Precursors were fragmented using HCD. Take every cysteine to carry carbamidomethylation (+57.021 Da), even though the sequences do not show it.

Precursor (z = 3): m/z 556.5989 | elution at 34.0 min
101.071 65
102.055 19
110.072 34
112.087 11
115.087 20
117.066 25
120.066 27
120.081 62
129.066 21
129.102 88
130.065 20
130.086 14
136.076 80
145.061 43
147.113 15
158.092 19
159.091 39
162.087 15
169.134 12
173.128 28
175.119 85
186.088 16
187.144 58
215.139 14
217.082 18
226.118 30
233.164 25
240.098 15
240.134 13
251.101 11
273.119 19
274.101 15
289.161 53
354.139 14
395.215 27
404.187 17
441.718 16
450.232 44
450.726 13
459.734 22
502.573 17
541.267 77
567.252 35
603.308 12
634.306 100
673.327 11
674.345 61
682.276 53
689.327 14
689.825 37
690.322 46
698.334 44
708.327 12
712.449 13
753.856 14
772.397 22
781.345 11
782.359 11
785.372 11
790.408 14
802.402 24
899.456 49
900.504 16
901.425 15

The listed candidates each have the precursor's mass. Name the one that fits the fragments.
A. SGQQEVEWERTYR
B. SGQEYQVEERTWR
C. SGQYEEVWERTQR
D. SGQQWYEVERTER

SGQQWYEVERTER (D). b and y ions matched in the spectrum: 5 for A, 4 for B, 4 for C and 8 for D.

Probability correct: 99%
Peak labels:
- y1, 175.119
- y6^2, 395.215
- y7^2, 459.734
- y8^2, 541.267
- y9^2, 634.306
- y10^2, 698.334
- b2, 145.061
- b3, 273.119
- y1-NH3, 158.092
- y5-NH3, 673.327
- y6-NH3, 772.397
- y7-H2O^2, 450.726
- y10-H2O^2, 689.327
- y10-NH3^2, 689.825
- y11-NH3^2, 753.856
- y12-NH3^2, 782.359
- a2, 117.066
- immonium Q, 101.071
- immonium E, 102.055
- immonium R-NH3, 112.087
- immonium Y, 136.076
- immonium W, 159.091
- y10-NH3^2 iso1, 690.322